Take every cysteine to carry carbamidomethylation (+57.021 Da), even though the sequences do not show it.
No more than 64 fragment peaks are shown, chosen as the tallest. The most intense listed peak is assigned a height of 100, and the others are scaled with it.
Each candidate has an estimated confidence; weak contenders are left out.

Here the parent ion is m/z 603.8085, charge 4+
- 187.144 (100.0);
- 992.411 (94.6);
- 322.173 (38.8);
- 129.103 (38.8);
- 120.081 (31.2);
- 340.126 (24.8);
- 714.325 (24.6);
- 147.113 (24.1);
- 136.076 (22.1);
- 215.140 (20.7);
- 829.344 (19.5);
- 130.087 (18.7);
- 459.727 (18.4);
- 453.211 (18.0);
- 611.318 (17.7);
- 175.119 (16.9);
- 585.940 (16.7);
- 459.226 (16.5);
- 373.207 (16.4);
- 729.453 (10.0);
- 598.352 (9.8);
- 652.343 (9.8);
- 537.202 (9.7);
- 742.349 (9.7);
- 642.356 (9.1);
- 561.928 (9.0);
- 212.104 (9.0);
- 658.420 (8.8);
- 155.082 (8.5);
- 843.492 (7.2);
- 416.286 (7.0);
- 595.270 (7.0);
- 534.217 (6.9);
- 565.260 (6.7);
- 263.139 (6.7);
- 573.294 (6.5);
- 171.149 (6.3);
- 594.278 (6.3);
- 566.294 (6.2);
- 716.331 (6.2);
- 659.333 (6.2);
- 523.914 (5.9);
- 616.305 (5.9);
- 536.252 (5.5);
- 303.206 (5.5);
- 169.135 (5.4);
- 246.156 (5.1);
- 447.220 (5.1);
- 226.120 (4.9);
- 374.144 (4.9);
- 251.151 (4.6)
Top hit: SDHIIPHFQNDAGHNAIEIGVK (0.90)
Theoretical neutral mass: 2411.1982 Da
Protein: Zinc finger CHCC-type domain-containing protein (BruAb1_0764, Q57E02)
Organism: Brucella abortus
Residues the ladder does not order: S1-H3, P6-A12, G13-H14, I17-E18, G20-V21
Fragment matches: 120.081 [Imm-F] | 129.103 [y1-H2O] | 130.087 [y1-NH3] | 147.113 [y1] | 303.206 [y3] | 340.126 [b3] | 416.286 [y4] | 453.211 [b4] | 459.226 [b12^3+] | 523.914 [b14^3+] | 561.928 [b15^3+] | 566.294 [b5] | 616.305 [y17^3+] | 658.420 [y6] | 729.453 [y7] | 843.492 [y8]

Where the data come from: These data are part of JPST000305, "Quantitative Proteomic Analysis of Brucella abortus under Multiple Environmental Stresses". Taxon: Brucella abortus. The protease used was trypsin. The spectra were recorded on Q Exactive.